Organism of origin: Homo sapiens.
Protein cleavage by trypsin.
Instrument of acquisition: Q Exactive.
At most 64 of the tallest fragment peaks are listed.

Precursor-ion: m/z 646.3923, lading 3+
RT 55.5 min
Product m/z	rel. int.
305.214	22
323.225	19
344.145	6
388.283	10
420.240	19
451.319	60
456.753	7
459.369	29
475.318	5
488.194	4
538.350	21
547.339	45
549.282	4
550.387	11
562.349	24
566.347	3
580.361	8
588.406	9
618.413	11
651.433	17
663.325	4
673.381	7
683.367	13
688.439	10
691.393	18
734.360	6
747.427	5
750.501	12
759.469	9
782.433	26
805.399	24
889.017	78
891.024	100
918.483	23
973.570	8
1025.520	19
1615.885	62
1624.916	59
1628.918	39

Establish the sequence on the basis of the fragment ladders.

Precursor m/z 646.3923 at 3+ works out to 1936.155 Da neutral mass.

For the y series, read from the C-terminus and start from water plus a proton (19.018):
y1 451.319: +432.301 = K(+304.21)
y2 538.350: +87.031 = S
y3 651.433: +113.083 = L/I
y4 750.501: +99.068 = V
The last y ion falls 1186.66 short of MH+, which corresponds to a gap (residues unknown)

The b ions, taken from the N-terminus, build up from a proton (1.007):
b1 420.240: +419.233 = D with the terminal +304.21
b2 549.282: +129.042 = E
b3 663.325: +114.043 = N
b4 734.360: +71.035 = A
b5 805.399: +71.039 = A
b6 918.483: +113.084 = L/I

b 918.483 plus y 750.501 differs from the neutral mass plus two protons by 269.19 = perhaps L/I + R (order unknown)

These steps get as far as (+304.21)-DENAAL<gap 269.19>VLSK(+304.21), leaving the gaps open. L stands for leucine or isoleucine, which have the same mass.

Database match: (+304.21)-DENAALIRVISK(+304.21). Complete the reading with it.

269.19: IR, 269.185 by calculation
Peptide mass: 1936.160 Da (calculated).

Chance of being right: 0.99
Peak identities: y1+ (451.32) | y2+ (538.35) | y3+ (651.43) | y4+ (750.50) | y11++ (759.47) | b1+ (420.24) | b2+ (549.28) | b3+ (663.33) | b4+ (734.36) | b5+ (805.40) | b6+ (918.48) | tag ion (305.21)